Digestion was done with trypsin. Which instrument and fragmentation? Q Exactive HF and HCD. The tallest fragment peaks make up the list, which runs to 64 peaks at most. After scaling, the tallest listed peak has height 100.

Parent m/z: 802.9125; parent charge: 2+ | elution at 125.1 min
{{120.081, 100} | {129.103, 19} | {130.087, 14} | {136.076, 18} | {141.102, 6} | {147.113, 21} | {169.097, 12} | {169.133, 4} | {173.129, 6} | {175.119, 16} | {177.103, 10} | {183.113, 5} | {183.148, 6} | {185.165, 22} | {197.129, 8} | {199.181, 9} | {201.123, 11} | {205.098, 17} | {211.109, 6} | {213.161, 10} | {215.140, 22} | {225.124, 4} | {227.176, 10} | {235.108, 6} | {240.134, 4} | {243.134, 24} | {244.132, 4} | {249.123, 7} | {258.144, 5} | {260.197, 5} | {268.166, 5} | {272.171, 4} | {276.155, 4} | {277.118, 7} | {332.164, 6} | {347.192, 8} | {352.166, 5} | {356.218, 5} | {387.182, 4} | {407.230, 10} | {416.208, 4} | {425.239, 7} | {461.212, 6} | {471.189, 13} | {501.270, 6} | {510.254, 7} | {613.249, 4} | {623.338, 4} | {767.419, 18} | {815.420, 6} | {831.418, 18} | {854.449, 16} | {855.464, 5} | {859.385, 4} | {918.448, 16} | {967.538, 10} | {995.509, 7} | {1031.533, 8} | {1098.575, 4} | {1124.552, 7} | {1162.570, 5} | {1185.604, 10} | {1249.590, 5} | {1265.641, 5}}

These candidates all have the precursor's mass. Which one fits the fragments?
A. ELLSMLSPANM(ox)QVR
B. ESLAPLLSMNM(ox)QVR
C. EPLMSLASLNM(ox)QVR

The answer is A.

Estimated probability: 99%
Interpreted peaks:
y1: 175.119
a2: 215.140
b2-H2O: 225.124
b2: 243.134
int(LSM): 332.164
b3: 356.218
y7^2+: 416.208
b4-H2O: 425.239
y7-CH4SO: 767.419
y7: 831.418
y8-CH4SO: 854.449
y8: 918.448
y9-CH4SO: 967.538
y9: 1031.533
y10-CH4SO: 1098.575
y10: 1162.570
y11-CH4SO: 1185.604